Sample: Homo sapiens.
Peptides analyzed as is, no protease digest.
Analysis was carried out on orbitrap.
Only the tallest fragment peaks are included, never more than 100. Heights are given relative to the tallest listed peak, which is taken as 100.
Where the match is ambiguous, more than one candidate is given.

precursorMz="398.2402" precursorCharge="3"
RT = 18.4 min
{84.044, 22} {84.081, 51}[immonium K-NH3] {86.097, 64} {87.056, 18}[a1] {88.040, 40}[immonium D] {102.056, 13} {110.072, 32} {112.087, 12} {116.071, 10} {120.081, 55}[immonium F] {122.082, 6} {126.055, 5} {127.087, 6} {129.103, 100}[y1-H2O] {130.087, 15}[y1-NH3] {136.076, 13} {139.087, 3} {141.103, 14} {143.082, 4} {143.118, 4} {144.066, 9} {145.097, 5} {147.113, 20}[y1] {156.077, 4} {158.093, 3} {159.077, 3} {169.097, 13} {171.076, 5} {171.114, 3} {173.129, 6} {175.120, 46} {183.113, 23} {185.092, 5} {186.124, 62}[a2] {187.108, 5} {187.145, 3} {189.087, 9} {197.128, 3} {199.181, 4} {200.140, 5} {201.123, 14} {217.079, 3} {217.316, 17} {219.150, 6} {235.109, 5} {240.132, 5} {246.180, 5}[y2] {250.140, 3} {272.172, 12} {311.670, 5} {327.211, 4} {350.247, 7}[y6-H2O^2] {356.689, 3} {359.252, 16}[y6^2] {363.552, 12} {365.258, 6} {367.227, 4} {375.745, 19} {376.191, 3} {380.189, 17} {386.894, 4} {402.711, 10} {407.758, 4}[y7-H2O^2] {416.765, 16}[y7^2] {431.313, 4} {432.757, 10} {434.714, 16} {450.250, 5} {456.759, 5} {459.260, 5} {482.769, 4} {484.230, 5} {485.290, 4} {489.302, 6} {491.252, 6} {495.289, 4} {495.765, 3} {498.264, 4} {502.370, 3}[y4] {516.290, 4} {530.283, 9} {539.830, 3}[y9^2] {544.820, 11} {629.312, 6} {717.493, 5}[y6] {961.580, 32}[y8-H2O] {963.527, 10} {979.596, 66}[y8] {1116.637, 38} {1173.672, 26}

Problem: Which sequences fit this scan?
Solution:
* NVFDSKKKVK	0.99

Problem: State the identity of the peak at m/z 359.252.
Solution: The ion at m/z 359.252 is y6^2, corresponding to the last 6 residues (SKKKVK), charge 2+.

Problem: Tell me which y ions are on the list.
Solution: y1, y2, y4, y6, y7, y8 and y9.

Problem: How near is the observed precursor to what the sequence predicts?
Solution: The deviation from the calculated m/z of 398.2398 is +1.0 ppm.

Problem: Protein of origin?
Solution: Signal recognition particle subunit SRP72 (SRP72, O76094), residues 278 to 287.